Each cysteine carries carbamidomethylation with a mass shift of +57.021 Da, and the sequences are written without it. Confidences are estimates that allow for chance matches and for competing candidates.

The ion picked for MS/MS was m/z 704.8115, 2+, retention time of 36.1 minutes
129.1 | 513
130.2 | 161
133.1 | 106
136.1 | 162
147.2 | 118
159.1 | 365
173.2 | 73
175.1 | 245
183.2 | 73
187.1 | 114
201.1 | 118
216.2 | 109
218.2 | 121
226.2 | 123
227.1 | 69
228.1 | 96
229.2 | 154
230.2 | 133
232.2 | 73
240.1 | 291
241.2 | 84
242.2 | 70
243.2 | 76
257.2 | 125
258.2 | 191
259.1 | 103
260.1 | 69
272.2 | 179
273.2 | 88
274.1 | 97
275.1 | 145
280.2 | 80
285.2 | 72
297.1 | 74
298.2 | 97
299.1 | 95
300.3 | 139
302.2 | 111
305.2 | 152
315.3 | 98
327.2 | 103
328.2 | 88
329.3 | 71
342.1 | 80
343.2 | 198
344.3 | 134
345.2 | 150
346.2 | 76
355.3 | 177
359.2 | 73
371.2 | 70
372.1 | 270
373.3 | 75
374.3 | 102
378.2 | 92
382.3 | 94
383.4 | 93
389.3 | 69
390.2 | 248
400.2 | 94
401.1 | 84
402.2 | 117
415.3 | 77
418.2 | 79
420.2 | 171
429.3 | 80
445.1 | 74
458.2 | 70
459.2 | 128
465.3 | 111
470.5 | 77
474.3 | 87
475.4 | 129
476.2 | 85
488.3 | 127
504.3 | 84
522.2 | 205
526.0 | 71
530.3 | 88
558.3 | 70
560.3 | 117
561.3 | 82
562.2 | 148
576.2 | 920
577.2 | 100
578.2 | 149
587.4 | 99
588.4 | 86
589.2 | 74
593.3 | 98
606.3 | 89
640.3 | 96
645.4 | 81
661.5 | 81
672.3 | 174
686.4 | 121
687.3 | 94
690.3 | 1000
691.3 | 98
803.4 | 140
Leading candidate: CGSDWIPAGSSGSK
Estimated probability: 99%
Monoisotopic mass: 1407.6089 Da; Matched intensity: 34%; Bonds covered: 10 of 13; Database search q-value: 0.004; Neutral mass: 1407.608 Da; Cleavage: one end was not made by the enzyme
Fragment annotation: 147.2 y1, 378.2 y4, 465.3 y5, 522.2 y6, 593.3 y7, 297.1 y7++, 690.3 y8, 803.4 y9, 218.2 b2, 305.2 b3, 420.2 b4, 606.3 b5, 129.1 y1-H2O, 576.2 y7-NH3, 133.1 a1, 578.2 a5, 402.2 b4-H2O or y9++, 159.1 imm. W, 577.2 y7-NH3 M+1

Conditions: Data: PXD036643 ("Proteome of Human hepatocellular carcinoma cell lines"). The sample under study is from Homo sapiens. Sample conditions: run type: fraction series; strain: HCCLM3; material: cultured cells; health: hepatocellular carcinoma; medium: DMEM with 10% fetal bovine serum; extract: whole-cell lysate tryptic peptides, high-pH reversed-phase fractionated; fraction: 3. The proteins were cleaved with trypsin. Instrument: Q Exactive HF (fragmentation by HCD). MS2 resolution: low (0.5 m/z tolerance).